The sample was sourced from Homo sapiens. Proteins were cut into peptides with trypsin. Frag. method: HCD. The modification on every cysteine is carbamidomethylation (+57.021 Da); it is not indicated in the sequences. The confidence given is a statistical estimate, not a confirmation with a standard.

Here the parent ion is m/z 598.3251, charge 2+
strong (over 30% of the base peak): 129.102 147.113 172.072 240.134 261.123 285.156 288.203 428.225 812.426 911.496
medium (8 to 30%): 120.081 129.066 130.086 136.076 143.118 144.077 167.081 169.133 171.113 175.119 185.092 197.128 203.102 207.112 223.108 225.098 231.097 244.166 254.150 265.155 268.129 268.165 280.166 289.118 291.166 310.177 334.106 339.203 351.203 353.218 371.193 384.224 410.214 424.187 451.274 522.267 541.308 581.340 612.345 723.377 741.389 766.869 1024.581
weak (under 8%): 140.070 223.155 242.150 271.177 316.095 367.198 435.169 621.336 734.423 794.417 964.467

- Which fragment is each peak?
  {"147.113": "y1+ +K", "291.166": "y3+ +SG", "428.225": "y4+ +H", "541.308": "y5+ +I", "612.345": "y6+ +A", "741.389": "y7+ +E", "812.426": "y8+ +A", "911.496": "y9+ +V", "1024.581": "y10+ +L", "172.072": "b1+ +(+43.01)-Q", "285.156": "b2+ +L", "384.224": "b3+ +V", "129.102": "y1-H2O+", "130.086": "y1-NH3+", "410.214": "y4-H2O+", "723.377": "y7-H2O+", "794.417": "y8-H2O+", "268.129": "b2-NH3+", "367.198": "b3-NH3+", "144.077": "a1+", "143.118": "internal-VA-CO", "171.113": "internal-VA", "225.098": "internal-HS", "371.193": "internal-VAEA"}

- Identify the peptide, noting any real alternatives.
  {"(+43.01)-QLVAEAIHSGK": "99%"}

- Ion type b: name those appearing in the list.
  b1, b2 and b3.

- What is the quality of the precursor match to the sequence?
  The calculated value is m/z 598.3251, and the resulting error is 0.0 ppm.